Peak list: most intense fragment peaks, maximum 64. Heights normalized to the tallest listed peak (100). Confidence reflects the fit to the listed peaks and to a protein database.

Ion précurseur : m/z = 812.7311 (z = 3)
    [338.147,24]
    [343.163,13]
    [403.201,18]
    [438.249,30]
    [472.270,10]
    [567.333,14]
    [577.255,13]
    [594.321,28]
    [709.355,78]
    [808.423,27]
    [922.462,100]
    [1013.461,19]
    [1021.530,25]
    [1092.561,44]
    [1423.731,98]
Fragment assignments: y6 594.321 | y7 +D 709.355 | y8 +V 808.423 | y9 +N 922.462 | y10 +V 1021.530 | y11 +A 1092.561 | y14 +PSF 1423.731 | b9 1013.461 | internal DLN 343.163 | internal PSFA 403.201
Putative peptide: SYSVADLNYPSFAVNVDGVGAYK, probability 0.90
Precursor error: +2.9 ppm
Intensity explained: 83%
Neutral mass: 2435.171 Da
Order not shown by the fragments: S1-Y9, P10-F12, G18-K23

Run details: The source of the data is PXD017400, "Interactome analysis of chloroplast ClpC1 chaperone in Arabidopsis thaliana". Taxonomy: Arabidopsis thaliana. The sample: material: rosette leaf, StrepTactin affinity eluate. The peptides come from proteins digested with trypsin. Mass spectrometer: Q Exactive.